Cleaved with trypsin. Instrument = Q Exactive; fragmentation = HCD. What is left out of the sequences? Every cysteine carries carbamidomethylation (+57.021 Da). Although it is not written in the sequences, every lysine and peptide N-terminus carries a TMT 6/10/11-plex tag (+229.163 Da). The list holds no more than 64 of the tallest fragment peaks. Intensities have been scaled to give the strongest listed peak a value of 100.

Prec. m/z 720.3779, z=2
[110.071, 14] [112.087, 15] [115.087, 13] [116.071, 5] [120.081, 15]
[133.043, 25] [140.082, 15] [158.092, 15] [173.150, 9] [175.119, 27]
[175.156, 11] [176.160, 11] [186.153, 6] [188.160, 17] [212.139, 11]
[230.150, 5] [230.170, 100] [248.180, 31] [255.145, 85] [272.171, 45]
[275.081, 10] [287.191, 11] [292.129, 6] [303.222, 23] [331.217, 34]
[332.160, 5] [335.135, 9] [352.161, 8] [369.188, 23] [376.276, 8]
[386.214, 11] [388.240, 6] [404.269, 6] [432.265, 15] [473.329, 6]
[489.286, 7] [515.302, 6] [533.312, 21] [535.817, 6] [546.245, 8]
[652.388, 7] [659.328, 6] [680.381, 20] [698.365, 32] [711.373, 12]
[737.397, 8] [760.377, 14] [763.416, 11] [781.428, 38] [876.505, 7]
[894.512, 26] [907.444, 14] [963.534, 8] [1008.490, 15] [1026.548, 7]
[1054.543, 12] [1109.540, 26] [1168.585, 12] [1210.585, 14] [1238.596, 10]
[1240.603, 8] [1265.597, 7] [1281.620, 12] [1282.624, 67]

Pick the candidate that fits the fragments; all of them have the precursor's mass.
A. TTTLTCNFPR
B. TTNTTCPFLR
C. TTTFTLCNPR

(C)
Matched b and y ions: 9 for A, 5 for B and 17 for C.

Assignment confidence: 0.99
Explained peaks: 112.087 imm R-NH3, 120.081 imm F, 133.043 imm C(cam), 158.092 y1-NH3, 175.119 y1, 230.170 whole tag, 255.145 y2-NH3, 272.171 y2, 275.081 CN internal, 303.222 a1, 331.217 b1, 369.188 y3-NH3, 386.214 y3, 404.269 a2, 432.265 b2, 515.302 b3-H2O, 533.312 b3, 546.245 y4, 652.388 a4, 659.328 y5, 680.381 b4, 711.373 precursor-H2O++, 760.377 y6, 763.416 b5-H2O, 781.428 b5, 876.505 b6-H2O, 894.512 b6, 907.444 y7, 1008.490 y8, 1026.548 a7, 1054.543 b7, 1109.540 y9, 1168.585 b8